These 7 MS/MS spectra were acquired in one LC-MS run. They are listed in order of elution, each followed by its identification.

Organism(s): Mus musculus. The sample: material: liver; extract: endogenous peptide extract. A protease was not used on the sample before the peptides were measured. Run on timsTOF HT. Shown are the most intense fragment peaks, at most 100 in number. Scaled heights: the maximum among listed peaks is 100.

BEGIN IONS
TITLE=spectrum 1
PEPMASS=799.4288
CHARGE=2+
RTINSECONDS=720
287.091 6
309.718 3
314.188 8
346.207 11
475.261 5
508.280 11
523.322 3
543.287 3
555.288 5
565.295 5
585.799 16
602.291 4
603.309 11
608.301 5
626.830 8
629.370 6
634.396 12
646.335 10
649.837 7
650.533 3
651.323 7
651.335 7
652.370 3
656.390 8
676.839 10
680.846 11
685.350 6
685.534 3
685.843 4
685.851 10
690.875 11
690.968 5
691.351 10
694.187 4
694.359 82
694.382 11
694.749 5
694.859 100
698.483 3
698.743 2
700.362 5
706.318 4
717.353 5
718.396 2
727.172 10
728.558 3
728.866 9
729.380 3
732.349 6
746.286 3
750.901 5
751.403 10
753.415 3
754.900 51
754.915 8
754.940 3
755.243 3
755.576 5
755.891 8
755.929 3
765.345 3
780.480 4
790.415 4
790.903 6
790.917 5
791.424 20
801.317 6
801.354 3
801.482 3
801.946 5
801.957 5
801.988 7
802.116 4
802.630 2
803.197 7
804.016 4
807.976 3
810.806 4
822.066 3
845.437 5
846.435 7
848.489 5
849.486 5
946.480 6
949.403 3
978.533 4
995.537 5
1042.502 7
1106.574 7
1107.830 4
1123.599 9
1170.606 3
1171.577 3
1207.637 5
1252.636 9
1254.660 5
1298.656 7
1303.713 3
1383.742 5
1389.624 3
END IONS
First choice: PLPSKETIEQEKQA
Confidence in the match: secure, 99%
Precursor mass error: +4.5 ppm
Species: Mus musculus
Fragment ions: {"y12++ M+1": 694.86, "y12++": 694.36, "b13++": 754.90, "y5": 603.31, "b12++": 690.88, "y3": 346.21, "b11": 1252.64, "b10": 1123.60, "b11++": 626.83, "b10-NH3": 1106.57, "y6": 732.35, "y8": 946.48, "y12-H2O++": 685.35, "b9": 995.54, "y7": 845.44, "b8-NH3": 849.49, "b8-H2O": 848.49, "y13++": 750.90, "precursor-NH3++": 790.92, "y12-NH3++": 685.84, "precursor-H2O++": 790.42, "b9-NH3": 978.53, "b7": 753.42, "b6": 652.37, "b5": 523.32}

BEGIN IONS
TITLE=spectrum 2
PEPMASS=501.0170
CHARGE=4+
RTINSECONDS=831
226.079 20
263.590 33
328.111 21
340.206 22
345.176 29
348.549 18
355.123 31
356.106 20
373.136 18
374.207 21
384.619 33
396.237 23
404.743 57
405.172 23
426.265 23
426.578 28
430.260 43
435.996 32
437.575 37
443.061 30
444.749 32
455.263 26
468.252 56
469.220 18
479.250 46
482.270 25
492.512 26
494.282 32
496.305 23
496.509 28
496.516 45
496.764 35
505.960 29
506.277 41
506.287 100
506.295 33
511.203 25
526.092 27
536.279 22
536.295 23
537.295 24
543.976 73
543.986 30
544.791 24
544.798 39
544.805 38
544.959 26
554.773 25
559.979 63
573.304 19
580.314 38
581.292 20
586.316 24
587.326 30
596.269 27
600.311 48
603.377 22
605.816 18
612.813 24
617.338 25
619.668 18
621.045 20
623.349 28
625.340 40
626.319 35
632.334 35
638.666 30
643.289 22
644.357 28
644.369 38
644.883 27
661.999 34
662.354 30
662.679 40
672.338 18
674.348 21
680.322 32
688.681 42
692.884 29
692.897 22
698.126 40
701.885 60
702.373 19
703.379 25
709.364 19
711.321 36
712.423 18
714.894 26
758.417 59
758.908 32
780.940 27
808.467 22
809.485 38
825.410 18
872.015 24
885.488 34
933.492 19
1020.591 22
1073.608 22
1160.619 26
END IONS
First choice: QDEIIDKSYTPSKIRHA
Confidence in the match: secure, 99%
Precursor mass error: +3.1 ppm
Species: Mus musculus
Fragment ions: {"y12++": 701.89, "y13++": 758.42, "y7++": 404.74, "y12+++": 468.25, "precursor-H2O++++": 496.52, "y10++": 580.31, "precursor-NH3++++": 496.76, "b12-H2O++": 680.32, "b3-H2O": 355.12, "y12-H2O++": 692.88, "y11++": 644.36, "y8++": 455.26, "y7-NH3++": 396.24, "y4": 496.31, "y7": 808.47, "b3-NH3": 356.11, "b5-H2O": 581.29, "b2-H2O": 226.08, "b3": 373.14, "b7-NH3": 825.41}

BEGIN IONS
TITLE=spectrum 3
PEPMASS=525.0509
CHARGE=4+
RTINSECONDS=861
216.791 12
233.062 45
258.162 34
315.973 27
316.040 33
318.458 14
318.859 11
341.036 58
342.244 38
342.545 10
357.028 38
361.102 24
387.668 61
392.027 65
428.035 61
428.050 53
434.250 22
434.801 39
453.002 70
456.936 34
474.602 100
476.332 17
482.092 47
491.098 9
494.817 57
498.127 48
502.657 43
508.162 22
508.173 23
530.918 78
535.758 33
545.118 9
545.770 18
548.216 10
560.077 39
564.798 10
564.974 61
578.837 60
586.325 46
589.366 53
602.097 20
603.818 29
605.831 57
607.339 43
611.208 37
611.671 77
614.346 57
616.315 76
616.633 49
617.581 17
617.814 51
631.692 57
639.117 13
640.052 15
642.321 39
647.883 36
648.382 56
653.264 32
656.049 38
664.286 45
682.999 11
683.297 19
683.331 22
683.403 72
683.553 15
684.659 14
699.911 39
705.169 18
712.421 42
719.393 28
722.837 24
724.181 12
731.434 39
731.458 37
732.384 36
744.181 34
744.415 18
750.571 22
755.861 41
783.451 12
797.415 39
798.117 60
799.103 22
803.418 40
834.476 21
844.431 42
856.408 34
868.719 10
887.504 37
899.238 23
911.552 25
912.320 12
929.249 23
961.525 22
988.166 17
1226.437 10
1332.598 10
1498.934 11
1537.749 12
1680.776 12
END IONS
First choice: ALRYPMAVGLNKGHKVTKN
Confidence in the match: probable, 90%
Precursor mass error: +3.2 ppm
Species: Mus musculus
Fragment ions: {"y13++": 683.40, "y12++ M+1": 648.38, "y5": 589.37, "y16+++": 586.33, "b7": 803.42, "y12++": 647.88, "b6": 732.38, "y8": 911.55, "y7": 783.45}

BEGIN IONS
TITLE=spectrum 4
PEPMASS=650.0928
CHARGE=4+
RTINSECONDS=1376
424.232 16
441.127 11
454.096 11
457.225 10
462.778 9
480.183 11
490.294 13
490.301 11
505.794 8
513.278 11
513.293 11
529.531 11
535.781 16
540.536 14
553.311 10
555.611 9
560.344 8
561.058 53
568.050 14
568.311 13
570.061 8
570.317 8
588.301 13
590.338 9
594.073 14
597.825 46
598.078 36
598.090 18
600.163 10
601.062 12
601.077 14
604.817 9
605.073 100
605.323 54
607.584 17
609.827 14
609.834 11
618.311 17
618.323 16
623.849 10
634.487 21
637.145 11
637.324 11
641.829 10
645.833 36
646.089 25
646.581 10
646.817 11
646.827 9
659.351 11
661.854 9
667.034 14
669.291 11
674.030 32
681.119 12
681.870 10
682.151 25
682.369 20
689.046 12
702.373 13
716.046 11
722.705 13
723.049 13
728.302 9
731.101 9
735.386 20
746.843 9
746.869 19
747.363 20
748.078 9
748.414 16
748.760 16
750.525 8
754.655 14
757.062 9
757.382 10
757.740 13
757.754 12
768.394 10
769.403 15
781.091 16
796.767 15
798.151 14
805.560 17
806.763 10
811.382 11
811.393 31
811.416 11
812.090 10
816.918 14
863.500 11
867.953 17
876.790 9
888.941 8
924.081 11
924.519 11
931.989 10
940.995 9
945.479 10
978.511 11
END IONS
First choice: RNPANRLGSGPDGAEEIKRHIFY
Confidence in the match: probable, 90%
Precursor mass error: +6.2 ppm
Species: Mus musculus
Fragment ions: {"precursor-NH3++++": 645.83, "precursor-NH3++++ M+1": 646.09, "y5": 735.39, "y18+++": 682.37, "b15++": 746.87, "b12++": 618.31, "b16++": 811.38, "y6": 863.50, "b18++": 931.99, "y8++": 553.31, "y11++": 681.87, "b13++": 646.83, "b21+++": 757.06}

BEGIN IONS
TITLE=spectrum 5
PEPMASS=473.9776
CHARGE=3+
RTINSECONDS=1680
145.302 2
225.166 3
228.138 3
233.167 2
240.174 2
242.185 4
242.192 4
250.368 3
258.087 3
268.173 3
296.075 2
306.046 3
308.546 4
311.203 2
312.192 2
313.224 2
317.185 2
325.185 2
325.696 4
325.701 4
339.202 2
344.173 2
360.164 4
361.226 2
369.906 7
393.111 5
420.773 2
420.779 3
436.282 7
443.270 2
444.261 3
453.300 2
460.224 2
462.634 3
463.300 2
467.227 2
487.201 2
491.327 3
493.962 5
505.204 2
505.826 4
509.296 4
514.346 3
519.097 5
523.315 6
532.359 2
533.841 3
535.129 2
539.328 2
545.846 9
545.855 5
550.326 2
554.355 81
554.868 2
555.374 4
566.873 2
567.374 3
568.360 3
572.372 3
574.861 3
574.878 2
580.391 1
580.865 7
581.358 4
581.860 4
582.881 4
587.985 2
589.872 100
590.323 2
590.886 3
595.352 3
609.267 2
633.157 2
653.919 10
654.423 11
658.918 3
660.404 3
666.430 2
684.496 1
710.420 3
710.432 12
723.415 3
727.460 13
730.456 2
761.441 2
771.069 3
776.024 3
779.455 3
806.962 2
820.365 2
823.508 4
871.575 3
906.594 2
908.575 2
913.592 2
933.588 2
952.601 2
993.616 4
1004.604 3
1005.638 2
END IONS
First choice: LKAPGIIPRISVR
Confidence in the match: secure, 99%
Precursor mass error: +1.7 ppm
Species: Mus musculus
Fragment ions: {"y11++": 589.87, "y10++": 554.36, "y6": 727.46, "y6-NH3": 710.43, "y12++ M+1": 654.42, "y12++": 653.92, "y10-NH3++": 545.85, "y12+++": 436.28, "y10+++": 369.91, "y11-H2O++": 580.87, "y9-NH3": 993.62, "y7-NH3": 823.51, "y9++": 505.83, "b2": 242.19, "y11-NH3++ M+1": 581.86, "y11-NH3++": 581.36, "y3": 361.23, "y7++": 420.77, "APGI internal": 339.20, "b3": 313.22, "b6": 580.39}

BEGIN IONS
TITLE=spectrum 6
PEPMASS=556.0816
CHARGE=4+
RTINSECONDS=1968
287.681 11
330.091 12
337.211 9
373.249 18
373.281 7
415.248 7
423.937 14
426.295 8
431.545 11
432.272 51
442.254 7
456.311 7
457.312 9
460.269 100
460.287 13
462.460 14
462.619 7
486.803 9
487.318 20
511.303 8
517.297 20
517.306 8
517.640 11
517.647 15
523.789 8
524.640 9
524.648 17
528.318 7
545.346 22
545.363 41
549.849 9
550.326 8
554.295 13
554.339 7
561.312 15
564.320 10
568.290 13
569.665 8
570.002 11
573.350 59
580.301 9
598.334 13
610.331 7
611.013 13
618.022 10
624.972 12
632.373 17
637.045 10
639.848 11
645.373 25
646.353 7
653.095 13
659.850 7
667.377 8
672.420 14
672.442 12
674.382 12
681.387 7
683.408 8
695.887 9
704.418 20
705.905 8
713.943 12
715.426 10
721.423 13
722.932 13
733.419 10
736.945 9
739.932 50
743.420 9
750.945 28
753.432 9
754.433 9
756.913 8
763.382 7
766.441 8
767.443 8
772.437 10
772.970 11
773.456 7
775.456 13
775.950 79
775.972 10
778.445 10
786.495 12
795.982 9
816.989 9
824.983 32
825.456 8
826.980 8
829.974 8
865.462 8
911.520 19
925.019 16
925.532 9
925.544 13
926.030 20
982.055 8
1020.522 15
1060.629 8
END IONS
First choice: RGVFIVAAKRTPFGAYGGLLK
Confidence in the match: secure, 99%
Precursor mass error: +3.5 ppm
Species: Mus musculus
Fragment ions: {"b4": 460.27, "b5": 573.35, "a4": 432.27, "y14++": 739.93, "y16++": 824.98, "b14++": 750.95, "y15+++": 517.30, "y13++": 704.42, "y5": 487.32, "b18++": 925.02, "b6": 672.42, "y7": 721.42, "b9-NH3": 925.54, "y15++": 775.46, "y18+++": 637.05, "y8": 778.45, "b15+++": 524.64, "y9": 925.53, "b10++": 549.85, "y13-NH3++": 695.89, "y16+++": 550.33, "y15-H2O++": 766.44, "y3": 373.28, "b4-H2O": 442.25}

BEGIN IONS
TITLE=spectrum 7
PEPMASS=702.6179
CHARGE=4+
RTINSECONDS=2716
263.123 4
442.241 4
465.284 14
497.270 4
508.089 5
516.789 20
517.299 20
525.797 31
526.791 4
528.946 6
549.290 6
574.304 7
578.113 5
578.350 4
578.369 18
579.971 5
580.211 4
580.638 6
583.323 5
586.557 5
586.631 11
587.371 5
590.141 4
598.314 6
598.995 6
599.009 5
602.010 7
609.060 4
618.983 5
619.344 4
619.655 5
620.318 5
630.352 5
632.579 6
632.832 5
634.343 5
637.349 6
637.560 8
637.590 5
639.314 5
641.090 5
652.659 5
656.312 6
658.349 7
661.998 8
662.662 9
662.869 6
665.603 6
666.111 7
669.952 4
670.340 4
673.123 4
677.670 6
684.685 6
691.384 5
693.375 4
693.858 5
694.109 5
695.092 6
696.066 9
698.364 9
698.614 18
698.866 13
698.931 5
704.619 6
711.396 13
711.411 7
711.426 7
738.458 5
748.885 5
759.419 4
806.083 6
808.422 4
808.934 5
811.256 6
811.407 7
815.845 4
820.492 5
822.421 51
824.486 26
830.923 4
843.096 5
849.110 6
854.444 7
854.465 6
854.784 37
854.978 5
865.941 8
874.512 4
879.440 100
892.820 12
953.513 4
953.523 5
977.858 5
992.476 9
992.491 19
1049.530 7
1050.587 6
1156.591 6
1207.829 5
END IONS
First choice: [Acetyl]-MNPDLRKERAAATFNPELITHILD
Confidence in the match: probable, 90%
Precursor mass error: -0.4 ppm
Fragment ions: {"b15++": 879.44, "b14++": 822.42, "y9++": 525.80, "y7": 824.49, "y9-H2O++": 516.79, "b17++": 992.49, "LITH internal": 465.28, "b12++ M+1": 698.87, "b15+++": 586.63, "b12++": 698.36, "b17+++": 662.00, "b22+++": 854.44, "y6": 711.41, "y10-NH3++": 574.30, "y9": 1050.59, "y5": 598.31, "y8": 953.52, "b13++": 748.89, "b16+++": 618.98, "PELITH internal": 691.38, "y4": 497.27}